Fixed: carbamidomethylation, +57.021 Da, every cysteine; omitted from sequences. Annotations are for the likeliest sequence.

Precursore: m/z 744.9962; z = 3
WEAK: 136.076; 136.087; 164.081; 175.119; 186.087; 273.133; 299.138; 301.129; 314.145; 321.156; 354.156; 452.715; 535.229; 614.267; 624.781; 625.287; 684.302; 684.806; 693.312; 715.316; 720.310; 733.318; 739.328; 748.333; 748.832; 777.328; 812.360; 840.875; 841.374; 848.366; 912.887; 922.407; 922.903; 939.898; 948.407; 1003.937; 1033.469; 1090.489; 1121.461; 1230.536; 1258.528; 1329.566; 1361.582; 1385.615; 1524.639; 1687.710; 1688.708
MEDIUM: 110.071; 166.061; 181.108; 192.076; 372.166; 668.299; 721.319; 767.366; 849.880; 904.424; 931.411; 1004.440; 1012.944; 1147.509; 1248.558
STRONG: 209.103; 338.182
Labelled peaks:
175.12 → y1
338.18 → y2
668.30 → y5
767.37 → y6
904.42 → y7
452.72 → y7++
1033.47 → y8
1090.49 → y9
1147.51 → y10
1248.56 → y11
624.78 → y11++
1385.62 → y12
693.31 → y12++
849.88 → y15++
931.41 → y16++
1012.94 → y17++
721.32 → y18+++
209.10 → b2
372.17 → b3
535.23 → b4
720.31 → b6
848.37 → b7
1329.57 → b12
948.41 → b17++
321.16 → y2-NH3
1230.54 → y11-H2O
684.30 → y12-H2O++
748.33 → y13-H2O++
748.83 → y13-NH3++
812.36 → y14-H2O++
840.88 → y15-H2O++
841.37 → y15-NH3++
922.41 → y16-H2O++
922.90 → y16-NH3++
1003.94 → y17-H2O++
1004.44 → y17-NH3++
354.16 → b3-H2O
939.90 → b17-NH3++
181.11 → a2
739.33 → precursor-NH3+++
186.09 → int GQ
273.13 → int HY-CO
301.13 → int HY
314.15 → int GQQ
110.07 → Imm-H
136.08 → Imm-Y
625.29 → y11++ isotope
684.81 → y12-H2O++ isotope
Best hit: AHYYGQQHTGGEHVNTDYR
Certainty: 99%
Not ruled out: nothing close
Mods: none
Theoretical neutral mass: 2231.9733 Da
Explained intensity: 86%
Bonds covered: 15 of 18
Organism: Brassica napus
Order taken from the database: G5-Q6, N15-D17

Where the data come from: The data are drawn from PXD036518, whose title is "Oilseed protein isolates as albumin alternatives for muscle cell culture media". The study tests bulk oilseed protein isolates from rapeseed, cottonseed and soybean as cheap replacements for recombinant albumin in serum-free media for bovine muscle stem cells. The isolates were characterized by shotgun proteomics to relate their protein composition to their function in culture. Cleaved with trypsin. Measured on Orbitrap Exploris 480 (HCD).